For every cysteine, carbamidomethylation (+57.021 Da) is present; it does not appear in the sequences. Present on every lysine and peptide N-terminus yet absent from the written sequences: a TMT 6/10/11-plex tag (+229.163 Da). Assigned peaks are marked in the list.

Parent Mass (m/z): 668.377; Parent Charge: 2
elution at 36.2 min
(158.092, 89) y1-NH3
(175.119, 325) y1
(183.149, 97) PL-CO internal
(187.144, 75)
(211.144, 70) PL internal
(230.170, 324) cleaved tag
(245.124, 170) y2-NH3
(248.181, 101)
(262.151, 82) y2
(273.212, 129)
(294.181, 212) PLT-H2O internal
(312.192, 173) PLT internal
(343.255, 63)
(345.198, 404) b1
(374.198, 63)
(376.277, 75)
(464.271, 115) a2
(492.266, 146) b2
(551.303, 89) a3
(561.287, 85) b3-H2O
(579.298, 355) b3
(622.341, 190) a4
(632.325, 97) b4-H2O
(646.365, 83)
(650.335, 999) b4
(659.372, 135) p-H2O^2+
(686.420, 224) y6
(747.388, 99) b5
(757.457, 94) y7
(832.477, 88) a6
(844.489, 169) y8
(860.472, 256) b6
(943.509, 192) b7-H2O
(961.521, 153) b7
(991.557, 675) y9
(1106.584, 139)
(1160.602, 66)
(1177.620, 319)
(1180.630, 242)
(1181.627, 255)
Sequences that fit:
* DFSAPLTISR, 99%
Elemental formula: C57[13C]4H99N14[15N]O18
Calculated monoisotopic mass: 1334.7397 Da
Explained intensity: 79%
Cleavages seen: 9 of 9
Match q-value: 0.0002
Observed mass: 1334.739 Da
Residues the ladder does not order: none

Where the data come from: The sample material stems from Rattus norvegicus. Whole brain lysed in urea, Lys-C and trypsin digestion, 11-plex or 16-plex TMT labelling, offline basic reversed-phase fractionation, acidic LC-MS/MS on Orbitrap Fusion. The sample: material: whole brain. Proteins were subjected to digestion with trypsin. Measured on Orbitrap Fusion (HCD).